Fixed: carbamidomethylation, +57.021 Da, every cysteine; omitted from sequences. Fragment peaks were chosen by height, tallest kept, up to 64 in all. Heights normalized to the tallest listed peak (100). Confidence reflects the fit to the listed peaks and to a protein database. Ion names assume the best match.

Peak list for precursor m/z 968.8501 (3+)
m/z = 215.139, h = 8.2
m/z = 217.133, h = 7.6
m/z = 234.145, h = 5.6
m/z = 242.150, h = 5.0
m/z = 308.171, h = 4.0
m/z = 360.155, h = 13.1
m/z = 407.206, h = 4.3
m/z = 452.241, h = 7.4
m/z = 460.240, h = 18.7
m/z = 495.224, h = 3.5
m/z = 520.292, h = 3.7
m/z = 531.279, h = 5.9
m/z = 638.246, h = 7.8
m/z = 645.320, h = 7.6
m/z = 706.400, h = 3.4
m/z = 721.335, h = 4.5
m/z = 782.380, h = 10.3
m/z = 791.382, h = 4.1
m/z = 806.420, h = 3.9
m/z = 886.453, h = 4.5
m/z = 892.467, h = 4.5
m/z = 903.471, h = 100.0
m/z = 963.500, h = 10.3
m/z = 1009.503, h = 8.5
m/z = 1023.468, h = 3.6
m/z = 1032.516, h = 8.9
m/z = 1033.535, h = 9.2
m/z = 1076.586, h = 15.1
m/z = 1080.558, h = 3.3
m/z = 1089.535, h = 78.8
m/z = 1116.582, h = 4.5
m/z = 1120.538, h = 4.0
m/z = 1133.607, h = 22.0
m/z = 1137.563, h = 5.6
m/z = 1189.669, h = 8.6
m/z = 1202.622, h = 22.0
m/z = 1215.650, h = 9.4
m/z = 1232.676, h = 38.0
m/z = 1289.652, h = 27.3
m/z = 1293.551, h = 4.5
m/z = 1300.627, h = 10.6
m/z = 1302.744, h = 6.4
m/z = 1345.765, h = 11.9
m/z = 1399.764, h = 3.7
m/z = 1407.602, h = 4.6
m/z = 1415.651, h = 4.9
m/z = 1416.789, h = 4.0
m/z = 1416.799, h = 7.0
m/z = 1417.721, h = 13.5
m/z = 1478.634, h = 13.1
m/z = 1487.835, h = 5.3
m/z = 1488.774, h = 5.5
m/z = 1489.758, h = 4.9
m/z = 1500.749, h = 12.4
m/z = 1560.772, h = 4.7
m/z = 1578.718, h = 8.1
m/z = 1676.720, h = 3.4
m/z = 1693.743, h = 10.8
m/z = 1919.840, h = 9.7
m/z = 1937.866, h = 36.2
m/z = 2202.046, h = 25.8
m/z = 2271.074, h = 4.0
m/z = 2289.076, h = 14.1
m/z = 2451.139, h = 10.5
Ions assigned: y3 (407.21), y4 (520.29), y7 (806.42), y8 (903.47), y8 2+ (452.24), y9 (1032.52), y10 (1089.54), y11 (1202.62), y12 (1289.65), y13 (1417.72), b3 (308.17), b6 (706.40), b8 (892.47), b9 (963.50), b10 (1076.59), b11 (1133.61), b12 (1232.68), b13 (1345.77), b14 (1416.80), b15 (1487.84), y8-NH3 (886.45), b11-NH3 (1116.58), b12-NH3 (1215.65), b14-NH3 (1399.76), LT internal (215.14), QL internal (242.15)
Best match: GHIINK[Carbamyl]GEAIGVIAAQSIGEPGTQLTMR
ID confidence: 90%
Molecular formula: C124H210N38O40S | Calculated mass: 2903.5287 Da | Precursor error: -0.1 ppm | Share of listed intensity explained: 56% | Cleavages seen: 18 of 27 | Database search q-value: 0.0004 | Protein: DNA-directed RNA polymerase subunit beta' (rpoC, A0A7H8UAG5) | Protein positions: 906-933 | Order not fixed by the main ion series: G1-I3, I4-K6, G7-E8, G22-Q24, T26-R28

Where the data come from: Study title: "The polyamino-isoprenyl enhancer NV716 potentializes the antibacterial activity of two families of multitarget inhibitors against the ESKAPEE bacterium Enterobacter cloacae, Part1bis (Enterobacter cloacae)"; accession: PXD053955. Organism of origin: Enterobacter cloacae. Protease for the digest: trypsin. The spectra were recorded on Q Exactive Plus. Note that fragments of known charge are reported as if singly charged.